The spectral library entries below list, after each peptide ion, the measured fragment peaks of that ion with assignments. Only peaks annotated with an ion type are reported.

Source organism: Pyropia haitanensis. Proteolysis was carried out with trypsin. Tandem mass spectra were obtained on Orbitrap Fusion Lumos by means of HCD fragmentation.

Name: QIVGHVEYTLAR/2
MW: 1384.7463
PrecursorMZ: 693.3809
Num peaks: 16
175.118 356 y1
214.153 359 a2
224.139 130 b2-H2O
242.148 114 b2
294.157 85 int(VGH)
494.762 213 y8^2
518.277 92 b5-NH3
572.813 166 y10^2
623.346 136 y5
684.367 604 precursor-H2O^2
684.864 999 precursor-NH3^2
752.395 381 y6
851.459 558 y7
988.526 255 y8
1045.542 715 y9
1144.607 578 y10
How sure: confident